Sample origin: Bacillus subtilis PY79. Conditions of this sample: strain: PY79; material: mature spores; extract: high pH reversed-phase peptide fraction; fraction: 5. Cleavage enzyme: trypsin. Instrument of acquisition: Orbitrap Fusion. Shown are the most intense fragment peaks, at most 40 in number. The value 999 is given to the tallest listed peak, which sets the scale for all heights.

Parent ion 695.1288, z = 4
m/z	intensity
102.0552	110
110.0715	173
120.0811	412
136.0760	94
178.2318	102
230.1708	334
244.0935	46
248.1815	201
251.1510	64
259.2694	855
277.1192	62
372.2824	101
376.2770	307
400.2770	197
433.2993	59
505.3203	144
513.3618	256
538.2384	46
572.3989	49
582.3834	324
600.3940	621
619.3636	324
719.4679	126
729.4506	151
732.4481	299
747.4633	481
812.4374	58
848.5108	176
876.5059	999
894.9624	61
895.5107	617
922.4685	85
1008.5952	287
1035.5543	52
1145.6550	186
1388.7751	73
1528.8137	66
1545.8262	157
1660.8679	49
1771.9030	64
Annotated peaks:
376.2770 y(1) +K(tmt)
505.3203 y(2) +E
619.3636 y(3) +N
732.4481 y(4) +L
895.5107 y(5) +Y
1008.5952 y(6) +L
1145.6550 y(7) +H
1545.8262 y(12)
1660.8679 y(13) +D
894.9624 y(15)^2+ +GA
400.2770 b(2) +(tmt)-GI
513.3618 b(3) +L
600.3940 b(4) +S
747.4633 b(5) +F
876.5059 b(6) +E
1528.8137 y(12)-17
1771.9030 y(15)-17
582.3834 b(4)-18
729.4506 b(5)-18
372.2824 a(2)
572.3989 a(4)
719.4679 a(5)
848.5108 a(6)
244.0935 NE internal
251.1510 HL internal
277.1192 FE internal
102.0552 Imm-E
110.0715 Imm-H
120.0811 Imm-F
136.0760 Imm-Y
230.1708 tag ion
Likeliest peptide: (tmt)-GILSFELGADGTGGQHLYLNEK(tmt) 99%
Elemental formula: C119[13C]8H199N29[15N]2O38
Monoisotopic mass: 2776.4801 Da
Share of listed intensity explained: 83%
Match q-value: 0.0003
Protein's organism: Bacillus subtilis
Residues whose order the peaks leave open: G1-I2, G8-A9, G11-Q15